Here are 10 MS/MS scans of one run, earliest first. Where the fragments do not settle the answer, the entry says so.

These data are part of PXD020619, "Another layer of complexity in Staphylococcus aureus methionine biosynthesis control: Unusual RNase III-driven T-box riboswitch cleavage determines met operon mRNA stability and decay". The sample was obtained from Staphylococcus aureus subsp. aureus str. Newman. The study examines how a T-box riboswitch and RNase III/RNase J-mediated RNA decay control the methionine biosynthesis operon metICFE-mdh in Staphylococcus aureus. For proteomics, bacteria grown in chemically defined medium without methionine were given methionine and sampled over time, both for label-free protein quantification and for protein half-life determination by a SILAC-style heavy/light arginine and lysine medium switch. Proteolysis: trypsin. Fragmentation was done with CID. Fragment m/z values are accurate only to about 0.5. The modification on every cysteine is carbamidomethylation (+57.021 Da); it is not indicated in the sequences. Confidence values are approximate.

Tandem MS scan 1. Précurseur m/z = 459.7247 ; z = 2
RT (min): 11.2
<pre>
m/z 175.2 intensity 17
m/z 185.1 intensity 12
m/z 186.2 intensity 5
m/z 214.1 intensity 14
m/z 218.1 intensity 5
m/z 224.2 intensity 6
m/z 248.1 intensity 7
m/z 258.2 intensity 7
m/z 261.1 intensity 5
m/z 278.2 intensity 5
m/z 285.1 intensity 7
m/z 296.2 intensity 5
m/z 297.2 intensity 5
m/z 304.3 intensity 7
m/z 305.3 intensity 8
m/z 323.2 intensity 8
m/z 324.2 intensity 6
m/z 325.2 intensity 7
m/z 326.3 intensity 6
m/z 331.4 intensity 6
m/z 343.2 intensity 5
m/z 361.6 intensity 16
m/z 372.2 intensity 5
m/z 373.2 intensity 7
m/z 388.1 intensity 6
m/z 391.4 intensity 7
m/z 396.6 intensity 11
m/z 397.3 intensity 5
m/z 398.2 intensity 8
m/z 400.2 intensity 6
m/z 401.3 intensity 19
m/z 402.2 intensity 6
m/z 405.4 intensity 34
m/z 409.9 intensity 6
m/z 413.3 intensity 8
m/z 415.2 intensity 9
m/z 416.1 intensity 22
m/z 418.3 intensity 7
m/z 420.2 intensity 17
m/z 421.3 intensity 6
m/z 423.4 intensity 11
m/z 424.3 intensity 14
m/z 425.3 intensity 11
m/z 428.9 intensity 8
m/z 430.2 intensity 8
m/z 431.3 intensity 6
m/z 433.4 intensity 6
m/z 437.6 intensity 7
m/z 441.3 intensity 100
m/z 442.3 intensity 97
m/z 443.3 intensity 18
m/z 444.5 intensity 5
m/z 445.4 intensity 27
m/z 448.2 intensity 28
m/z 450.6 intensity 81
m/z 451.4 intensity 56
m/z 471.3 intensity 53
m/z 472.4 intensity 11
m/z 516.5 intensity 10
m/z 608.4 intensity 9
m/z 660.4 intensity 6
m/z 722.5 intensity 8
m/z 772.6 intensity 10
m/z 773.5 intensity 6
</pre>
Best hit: unknown

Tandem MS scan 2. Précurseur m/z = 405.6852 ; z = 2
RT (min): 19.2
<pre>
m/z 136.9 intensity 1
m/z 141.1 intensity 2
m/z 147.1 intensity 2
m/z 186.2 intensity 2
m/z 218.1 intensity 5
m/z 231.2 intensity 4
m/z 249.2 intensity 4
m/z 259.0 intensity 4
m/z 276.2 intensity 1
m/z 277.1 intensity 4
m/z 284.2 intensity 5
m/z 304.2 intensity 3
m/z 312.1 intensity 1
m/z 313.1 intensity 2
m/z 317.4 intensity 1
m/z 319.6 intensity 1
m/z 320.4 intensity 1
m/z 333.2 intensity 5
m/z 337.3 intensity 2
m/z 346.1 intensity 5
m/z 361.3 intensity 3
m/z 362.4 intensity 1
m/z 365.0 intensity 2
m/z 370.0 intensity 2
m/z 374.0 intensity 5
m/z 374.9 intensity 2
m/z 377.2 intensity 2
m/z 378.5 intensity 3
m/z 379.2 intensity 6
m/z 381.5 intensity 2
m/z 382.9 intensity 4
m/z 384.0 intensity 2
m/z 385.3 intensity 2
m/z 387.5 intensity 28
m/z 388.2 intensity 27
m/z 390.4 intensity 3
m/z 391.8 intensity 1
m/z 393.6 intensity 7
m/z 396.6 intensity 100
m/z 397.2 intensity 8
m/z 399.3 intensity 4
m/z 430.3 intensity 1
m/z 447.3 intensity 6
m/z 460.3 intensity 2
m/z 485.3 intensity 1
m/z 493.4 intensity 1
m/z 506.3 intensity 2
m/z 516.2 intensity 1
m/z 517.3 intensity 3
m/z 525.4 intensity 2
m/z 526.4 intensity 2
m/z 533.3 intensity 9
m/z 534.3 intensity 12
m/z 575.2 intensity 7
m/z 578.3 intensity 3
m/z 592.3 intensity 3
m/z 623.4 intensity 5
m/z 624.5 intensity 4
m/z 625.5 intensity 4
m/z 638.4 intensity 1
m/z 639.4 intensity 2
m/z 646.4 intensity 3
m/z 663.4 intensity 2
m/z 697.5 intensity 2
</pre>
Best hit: not identified

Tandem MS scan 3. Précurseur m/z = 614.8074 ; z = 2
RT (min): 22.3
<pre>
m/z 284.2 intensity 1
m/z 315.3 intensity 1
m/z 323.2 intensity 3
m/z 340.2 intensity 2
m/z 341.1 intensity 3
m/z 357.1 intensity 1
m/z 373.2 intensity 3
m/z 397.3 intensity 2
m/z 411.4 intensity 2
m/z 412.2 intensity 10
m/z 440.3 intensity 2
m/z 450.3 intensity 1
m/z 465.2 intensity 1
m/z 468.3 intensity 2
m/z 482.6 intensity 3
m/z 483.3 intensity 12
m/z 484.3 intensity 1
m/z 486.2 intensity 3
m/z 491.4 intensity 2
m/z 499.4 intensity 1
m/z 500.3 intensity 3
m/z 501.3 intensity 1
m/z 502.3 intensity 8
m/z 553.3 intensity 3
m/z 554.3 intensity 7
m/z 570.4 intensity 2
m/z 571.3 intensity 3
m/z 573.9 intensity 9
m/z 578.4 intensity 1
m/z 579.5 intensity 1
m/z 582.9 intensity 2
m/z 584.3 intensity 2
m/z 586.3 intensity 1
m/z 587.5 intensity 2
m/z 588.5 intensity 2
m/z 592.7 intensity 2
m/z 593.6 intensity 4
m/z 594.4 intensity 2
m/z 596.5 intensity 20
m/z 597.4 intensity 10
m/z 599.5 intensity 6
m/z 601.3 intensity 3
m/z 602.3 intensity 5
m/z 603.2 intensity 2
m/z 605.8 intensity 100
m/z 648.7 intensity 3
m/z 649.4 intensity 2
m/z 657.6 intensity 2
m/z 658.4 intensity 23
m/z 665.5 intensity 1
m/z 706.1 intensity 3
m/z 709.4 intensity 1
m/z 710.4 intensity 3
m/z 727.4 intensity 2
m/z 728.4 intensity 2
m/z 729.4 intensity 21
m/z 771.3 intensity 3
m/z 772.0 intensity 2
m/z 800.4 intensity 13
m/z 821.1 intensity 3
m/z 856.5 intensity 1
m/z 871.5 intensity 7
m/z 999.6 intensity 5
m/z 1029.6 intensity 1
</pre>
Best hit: unassigned

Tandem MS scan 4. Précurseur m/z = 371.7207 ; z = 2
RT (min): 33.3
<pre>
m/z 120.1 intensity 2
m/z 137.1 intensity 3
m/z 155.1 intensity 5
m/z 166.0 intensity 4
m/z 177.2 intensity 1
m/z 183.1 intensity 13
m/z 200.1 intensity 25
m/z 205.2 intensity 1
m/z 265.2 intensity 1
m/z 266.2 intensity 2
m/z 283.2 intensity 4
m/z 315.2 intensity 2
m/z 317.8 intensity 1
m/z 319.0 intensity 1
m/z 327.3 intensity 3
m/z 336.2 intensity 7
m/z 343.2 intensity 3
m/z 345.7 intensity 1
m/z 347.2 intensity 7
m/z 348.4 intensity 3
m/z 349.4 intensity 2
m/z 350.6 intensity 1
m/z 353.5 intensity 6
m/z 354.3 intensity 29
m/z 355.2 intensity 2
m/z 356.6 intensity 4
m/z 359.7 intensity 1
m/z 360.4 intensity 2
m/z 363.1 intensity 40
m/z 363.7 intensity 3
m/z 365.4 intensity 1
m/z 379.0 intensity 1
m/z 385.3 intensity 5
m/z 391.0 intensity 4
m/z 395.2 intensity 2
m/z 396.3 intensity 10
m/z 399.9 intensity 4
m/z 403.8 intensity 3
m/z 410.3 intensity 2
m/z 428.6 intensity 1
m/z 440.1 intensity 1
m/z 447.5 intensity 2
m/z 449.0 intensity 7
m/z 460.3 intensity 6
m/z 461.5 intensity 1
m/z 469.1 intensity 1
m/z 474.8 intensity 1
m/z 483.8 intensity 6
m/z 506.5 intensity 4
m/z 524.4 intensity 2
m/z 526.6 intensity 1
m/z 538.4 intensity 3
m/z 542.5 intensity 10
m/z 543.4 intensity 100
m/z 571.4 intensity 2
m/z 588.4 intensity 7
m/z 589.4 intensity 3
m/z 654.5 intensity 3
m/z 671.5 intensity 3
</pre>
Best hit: no confident match

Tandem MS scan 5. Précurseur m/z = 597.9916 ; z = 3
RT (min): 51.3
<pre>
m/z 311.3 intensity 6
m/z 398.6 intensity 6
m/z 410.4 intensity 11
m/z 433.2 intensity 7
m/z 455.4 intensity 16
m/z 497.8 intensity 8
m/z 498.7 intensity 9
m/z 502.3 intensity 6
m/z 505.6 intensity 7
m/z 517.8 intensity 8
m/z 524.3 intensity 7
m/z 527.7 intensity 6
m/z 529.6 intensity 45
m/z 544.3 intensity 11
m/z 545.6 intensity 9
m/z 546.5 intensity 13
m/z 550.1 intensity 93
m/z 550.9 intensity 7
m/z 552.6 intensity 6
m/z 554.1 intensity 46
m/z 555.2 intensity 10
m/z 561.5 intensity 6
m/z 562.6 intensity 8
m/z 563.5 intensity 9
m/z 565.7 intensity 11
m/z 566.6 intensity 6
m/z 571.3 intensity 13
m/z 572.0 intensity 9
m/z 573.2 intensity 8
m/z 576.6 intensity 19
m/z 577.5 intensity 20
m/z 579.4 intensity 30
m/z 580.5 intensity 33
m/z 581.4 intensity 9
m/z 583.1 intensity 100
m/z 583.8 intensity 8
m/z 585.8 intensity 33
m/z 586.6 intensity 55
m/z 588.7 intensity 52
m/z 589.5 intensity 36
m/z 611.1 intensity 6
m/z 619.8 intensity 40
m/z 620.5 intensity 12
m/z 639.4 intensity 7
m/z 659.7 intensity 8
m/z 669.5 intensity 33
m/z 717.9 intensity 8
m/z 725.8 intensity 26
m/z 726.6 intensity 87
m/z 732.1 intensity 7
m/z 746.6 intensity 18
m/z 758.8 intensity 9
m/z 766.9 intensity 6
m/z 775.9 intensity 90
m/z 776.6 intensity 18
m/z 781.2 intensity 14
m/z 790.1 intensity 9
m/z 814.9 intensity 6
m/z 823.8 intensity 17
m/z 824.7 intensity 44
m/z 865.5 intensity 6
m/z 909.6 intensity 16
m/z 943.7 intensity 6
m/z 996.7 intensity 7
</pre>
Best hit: no confident match

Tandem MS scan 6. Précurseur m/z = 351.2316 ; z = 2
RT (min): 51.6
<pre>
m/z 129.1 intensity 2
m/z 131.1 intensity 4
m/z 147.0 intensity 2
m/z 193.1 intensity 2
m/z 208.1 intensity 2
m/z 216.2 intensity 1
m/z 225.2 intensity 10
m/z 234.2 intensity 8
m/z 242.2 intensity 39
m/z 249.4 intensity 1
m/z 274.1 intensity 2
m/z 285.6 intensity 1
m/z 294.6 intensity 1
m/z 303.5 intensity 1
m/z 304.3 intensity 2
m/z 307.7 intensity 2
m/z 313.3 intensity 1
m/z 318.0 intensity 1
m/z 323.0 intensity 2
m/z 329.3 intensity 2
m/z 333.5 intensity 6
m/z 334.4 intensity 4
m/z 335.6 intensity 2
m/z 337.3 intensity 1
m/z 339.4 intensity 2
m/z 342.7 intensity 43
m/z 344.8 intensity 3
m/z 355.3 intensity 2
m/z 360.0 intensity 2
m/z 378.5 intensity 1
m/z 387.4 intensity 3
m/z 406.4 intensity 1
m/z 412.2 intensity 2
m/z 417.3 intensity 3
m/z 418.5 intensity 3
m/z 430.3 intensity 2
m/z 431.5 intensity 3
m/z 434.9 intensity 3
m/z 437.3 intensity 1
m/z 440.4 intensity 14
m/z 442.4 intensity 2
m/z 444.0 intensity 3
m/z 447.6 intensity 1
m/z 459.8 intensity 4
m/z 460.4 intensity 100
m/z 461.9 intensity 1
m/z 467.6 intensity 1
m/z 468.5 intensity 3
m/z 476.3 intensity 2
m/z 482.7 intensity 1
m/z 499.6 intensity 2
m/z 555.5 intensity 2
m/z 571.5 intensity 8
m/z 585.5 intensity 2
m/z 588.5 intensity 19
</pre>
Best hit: unknown

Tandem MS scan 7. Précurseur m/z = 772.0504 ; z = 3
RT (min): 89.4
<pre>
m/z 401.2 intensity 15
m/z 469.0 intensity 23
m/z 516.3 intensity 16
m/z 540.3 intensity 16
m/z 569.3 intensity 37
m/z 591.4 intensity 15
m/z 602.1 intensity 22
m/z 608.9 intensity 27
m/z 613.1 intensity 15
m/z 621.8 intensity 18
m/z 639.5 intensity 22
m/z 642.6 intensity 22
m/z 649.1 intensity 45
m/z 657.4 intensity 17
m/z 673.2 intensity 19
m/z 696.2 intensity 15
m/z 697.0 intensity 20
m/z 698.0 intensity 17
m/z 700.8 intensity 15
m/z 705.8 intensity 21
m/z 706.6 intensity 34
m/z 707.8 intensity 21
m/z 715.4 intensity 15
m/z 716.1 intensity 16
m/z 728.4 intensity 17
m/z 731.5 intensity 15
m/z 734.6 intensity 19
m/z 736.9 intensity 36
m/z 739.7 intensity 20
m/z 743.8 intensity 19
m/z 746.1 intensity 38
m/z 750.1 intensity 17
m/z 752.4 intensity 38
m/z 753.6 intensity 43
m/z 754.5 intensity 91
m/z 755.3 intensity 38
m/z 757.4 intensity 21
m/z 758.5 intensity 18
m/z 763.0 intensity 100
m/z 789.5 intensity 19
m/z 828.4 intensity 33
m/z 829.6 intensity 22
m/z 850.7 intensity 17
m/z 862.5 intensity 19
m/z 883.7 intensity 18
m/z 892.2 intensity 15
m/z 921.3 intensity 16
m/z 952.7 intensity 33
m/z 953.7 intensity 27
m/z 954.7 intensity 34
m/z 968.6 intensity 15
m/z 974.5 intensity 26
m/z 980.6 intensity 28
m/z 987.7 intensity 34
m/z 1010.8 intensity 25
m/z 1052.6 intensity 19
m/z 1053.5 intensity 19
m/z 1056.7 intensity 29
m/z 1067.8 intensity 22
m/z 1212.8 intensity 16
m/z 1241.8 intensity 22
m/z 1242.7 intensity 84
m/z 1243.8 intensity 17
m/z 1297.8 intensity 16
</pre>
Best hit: unidentified

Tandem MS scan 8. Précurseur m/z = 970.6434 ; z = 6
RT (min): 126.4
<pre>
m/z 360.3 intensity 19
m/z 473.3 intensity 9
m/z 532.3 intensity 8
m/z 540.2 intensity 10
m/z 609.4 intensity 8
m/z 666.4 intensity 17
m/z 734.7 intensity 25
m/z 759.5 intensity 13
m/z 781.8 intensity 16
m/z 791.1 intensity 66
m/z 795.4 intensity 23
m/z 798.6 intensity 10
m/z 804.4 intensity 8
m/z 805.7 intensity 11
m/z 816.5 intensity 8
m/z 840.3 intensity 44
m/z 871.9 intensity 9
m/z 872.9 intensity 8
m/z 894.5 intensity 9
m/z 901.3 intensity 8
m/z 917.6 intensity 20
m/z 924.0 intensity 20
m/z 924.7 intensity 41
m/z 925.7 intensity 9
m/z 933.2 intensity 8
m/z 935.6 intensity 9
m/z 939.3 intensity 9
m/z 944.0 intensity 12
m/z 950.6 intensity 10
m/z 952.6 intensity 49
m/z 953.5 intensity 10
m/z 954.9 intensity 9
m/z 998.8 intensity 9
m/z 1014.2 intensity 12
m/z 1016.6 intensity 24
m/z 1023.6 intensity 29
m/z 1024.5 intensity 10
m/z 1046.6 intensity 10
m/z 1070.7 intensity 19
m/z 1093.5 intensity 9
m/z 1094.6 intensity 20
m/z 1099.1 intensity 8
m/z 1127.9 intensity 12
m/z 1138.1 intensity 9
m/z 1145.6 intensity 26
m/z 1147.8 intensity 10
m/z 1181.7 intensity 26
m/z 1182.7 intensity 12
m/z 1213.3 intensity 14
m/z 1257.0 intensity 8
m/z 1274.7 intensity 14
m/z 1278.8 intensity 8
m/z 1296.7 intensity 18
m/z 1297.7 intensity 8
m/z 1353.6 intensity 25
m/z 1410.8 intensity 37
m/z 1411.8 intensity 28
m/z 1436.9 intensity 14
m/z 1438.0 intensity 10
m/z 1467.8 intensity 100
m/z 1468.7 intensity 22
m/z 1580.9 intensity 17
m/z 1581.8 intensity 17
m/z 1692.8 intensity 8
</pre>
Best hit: no reliable match

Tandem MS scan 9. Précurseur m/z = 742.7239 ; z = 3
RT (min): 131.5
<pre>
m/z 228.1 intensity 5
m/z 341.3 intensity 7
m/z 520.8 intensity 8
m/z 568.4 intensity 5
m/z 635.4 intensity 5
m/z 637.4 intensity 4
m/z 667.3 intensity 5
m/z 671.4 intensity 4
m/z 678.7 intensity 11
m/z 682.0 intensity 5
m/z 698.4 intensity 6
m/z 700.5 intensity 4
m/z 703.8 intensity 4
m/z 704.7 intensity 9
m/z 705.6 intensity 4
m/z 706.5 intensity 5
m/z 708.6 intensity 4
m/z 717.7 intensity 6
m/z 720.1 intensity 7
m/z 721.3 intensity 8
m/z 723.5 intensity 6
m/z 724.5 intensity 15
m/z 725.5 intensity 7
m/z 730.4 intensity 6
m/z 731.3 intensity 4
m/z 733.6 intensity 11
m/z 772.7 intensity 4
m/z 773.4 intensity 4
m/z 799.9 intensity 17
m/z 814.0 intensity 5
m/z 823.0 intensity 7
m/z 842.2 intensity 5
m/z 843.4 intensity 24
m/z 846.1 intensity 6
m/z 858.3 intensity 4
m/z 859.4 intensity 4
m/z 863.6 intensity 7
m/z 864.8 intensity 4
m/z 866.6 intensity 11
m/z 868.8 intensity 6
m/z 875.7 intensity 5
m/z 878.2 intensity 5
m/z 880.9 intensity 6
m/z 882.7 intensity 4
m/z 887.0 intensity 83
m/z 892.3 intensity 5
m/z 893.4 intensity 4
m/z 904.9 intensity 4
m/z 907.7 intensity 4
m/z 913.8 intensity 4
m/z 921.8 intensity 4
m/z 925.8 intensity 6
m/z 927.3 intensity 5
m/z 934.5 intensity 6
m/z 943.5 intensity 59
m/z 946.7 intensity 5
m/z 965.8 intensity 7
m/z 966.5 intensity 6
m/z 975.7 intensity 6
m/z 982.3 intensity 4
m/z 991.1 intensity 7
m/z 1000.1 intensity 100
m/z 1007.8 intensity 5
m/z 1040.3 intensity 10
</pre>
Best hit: no reliable match

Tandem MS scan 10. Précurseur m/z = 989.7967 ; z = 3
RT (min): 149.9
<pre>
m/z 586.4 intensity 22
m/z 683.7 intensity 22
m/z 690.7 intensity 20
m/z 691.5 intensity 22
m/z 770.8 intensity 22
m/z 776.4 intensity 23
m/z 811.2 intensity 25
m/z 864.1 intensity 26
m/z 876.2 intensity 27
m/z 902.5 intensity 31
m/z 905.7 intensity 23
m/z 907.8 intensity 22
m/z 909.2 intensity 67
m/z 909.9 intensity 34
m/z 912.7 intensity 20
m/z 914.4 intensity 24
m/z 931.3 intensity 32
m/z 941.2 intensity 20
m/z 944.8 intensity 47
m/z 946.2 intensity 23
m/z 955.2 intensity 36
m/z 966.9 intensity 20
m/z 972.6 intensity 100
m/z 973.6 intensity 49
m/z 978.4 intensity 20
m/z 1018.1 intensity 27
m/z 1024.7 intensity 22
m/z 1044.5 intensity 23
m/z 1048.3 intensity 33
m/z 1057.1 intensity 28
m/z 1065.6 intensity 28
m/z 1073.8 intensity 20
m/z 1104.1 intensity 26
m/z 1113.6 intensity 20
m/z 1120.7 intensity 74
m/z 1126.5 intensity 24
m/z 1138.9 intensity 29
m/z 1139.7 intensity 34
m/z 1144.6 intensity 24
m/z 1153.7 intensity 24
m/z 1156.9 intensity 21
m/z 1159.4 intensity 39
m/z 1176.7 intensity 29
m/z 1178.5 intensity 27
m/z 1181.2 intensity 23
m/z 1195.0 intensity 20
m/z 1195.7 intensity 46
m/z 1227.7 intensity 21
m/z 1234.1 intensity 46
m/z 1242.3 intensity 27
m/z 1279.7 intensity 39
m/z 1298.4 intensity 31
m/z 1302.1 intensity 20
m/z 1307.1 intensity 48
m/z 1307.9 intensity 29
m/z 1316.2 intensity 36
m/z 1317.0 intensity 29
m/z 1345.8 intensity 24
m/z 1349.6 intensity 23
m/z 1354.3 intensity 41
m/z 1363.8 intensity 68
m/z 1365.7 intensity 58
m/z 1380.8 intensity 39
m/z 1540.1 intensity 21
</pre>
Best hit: unknown